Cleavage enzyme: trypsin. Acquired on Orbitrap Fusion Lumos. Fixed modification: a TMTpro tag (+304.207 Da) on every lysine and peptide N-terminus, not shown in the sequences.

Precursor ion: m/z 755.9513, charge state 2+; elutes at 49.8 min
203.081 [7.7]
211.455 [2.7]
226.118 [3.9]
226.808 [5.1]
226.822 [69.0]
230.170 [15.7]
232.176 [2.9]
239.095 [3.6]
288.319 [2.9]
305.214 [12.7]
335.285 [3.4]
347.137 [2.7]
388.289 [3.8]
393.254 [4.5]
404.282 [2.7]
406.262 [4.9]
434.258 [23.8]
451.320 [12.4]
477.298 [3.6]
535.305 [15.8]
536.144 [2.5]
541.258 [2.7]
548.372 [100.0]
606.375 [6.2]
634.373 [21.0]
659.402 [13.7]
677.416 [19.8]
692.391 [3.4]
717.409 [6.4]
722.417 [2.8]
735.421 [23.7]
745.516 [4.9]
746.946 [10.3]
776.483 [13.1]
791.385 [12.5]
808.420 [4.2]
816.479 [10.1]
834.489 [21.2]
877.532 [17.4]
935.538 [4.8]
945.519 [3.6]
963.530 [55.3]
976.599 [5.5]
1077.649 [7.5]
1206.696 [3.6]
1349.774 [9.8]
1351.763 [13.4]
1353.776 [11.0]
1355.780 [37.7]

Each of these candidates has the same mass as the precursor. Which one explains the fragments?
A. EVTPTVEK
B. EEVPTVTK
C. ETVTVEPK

Option C.

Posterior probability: 99%
Fragment annotation:
305.214: tag ion
406.262: a1
434.258: b1
451.320: y1
535.305: b2
548.372: y2
606.375: a3
634.373: b3
659.402: y3-18
677.416: y3
717.409: b4-18
735.421: b4
746.946: parent-18^2
776.483: y4
816.479: b5-18
834.489: b5
877.532: y5
935.538: a6
945.519: b6-18
963.530: b6
976.599: y6
1077.649: y7